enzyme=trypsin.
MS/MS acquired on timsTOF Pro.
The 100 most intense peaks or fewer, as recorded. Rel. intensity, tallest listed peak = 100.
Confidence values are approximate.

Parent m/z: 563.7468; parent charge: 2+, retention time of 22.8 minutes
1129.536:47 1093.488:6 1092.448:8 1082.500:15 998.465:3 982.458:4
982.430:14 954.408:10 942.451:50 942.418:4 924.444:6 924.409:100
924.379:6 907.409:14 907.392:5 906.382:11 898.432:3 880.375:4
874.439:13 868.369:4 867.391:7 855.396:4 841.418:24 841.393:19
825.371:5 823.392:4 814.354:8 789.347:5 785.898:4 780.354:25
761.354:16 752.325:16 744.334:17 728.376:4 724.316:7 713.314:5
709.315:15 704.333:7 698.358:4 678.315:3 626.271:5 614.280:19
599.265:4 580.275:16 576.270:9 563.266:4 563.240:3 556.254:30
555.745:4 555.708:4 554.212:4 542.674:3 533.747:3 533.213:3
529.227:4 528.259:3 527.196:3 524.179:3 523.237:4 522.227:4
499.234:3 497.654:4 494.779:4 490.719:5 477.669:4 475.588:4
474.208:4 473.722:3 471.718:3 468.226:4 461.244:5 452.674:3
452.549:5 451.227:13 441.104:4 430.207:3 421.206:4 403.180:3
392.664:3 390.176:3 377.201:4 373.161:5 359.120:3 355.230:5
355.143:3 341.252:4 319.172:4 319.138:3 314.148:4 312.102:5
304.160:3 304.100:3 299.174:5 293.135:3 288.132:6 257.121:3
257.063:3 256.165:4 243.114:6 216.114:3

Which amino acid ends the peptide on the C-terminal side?
The residue is arginine (R).

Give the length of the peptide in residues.
The peptide has 10 residues.

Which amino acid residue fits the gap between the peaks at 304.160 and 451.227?
That is a gap of 147.067, so it matches phenylalanine (F) (residue mass 147.068).

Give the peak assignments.
y2 304.160; y3 451.227; y4 580.275; y5 709.315; y6 780.354; y7 867.391; y8 924.409

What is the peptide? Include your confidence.
AMGSAEEFQ[Deamidated]R (very high, 99%)

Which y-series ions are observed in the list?
y2, y3, y4, y5, y6, y7 and y8.

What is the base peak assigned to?
The signal at m/z 924.409 is annotated y8: the last 8 residues (GSAEEFQR), charge 1+.